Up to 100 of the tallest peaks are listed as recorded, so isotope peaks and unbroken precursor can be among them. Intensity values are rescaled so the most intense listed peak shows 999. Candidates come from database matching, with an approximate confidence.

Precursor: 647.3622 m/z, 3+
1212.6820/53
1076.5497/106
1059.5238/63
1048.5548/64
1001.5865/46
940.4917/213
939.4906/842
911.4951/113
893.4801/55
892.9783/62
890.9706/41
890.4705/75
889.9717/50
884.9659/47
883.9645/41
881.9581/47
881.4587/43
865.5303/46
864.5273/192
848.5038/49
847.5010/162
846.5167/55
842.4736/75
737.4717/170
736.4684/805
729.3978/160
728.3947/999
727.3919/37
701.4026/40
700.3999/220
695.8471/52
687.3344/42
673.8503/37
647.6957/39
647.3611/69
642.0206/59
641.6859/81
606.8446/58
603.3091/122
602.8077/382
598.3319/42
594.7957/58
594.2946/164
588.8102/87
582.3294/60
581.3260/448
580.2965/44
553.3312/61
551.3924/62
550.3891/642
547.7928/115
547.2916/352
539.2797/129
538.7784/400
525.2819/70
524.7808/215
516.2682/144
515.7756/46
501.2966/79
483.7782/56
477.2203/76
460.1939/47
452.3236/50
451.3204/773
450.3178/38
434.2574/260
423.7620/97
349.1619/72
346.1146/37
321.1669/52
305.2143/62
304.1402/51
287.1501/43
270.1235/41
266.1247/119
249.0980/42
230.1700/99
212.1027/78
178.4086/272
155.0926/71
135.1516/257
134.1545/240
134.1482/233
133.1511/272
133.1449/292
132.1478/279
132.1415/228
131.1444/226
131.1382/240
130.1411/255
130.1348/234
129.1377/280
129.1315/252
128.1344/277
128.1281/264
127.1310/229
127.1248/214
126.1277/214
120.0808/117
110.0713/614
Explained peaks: 110.0713: imm H | 120.0808: imm F | 126.1277: reporter | 127.1248: reporter | 127.1310: reporter | 128.1281: reporter | 128.1344: reporter | 129.1315: reporter | 129.1377: reporter | 130.1348: reporter | 130.1411: reporter | 131.1382: reporter | 131.1444: reporter | 132.1415: reporter | 132.1478: reporter | 133.1449: reporter | 133.1511: reporter | 134.1482: reporter | 134.1545: reporter | 135.1516: reporter | 212.1027: int. PN | 266.1247: int. HQ | 305.2143: tag ion | 349.1619: int. PNH | 434.2574: b1 | 451.3204: y1 | 452.3236: y1 isotope | 477.2203: int. PNHQ | 501.2966: y5²⁺ | 538.7784: b6²⁺ | 539.2797: b6²⁺ isotope | 550.3891: y2 | 551.3924: y2 isotope | 553.3312: a2 | 581.3260: b2 | 582.3294: b2 isotope | 594.2946: b7-NH3²⁺ | 594.7957: b7-NH3²⁺ isotope | 598.3319: y7-NH3²⁺ | 602.8077: b7²⁺ | 603.3091: b7²⁺ isotope | 606.8446: y7²⁺ | 641.6859: precursor-NH3³⁺ | 642.0206: precursor-NH3³⁺ isotope | 647.3611: precursor³⁺ | 647.6957: precursor³⁺ isotope | 687.3344: b8-NH3²⁺ | 695.8471: b8²⁺ | 700.3999: a3 | 701.4026: a3 isotope | 728.3947: b3 | 729.3978: b3 isotope | 736.4684: y3 | 737.4717: y3 isotope | 846.5167: y4-H2O | 847.5010: y4-NH3 | 848.5038: y4-NH3 isotope | 864.5273: y4 | 865.5303: y4 isotope | 911.4951: a5 | 939.4906: b5 | 940.4917: b5 isotope | 1001.5865: y5 | 1048.5548: a6 | 1059.5238: b6-NH3 | 1076.5497: b6 | 1212.6820: y7
Proposed peptide: (+304.21)-EFFPNHQWVK(+304.21)
Estimated probability: 99%
PTMs: a TMTpro tag on the N-terminus and a TMTpro tag on K10
Precursor error: +2.4 ppm
Share of listed intensity explained: 84%
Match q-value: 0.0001
Protein: Tyrosine-protein phosphatase non-receptor type 1 (PTPN1, P18031)
Organism: Homo sapiens
Measured neutral mass: 1939.065 Da
Residues the ladder does not order: P4-N5

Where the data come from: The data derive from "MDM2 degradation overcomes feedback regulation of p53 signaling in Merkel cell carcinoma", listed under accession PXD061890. The sample was obtained from Homo sapiens. Protein digestion was performed with trypsin. Instrument = Orbitrap Fusion Lumos; fragmentation = HCD.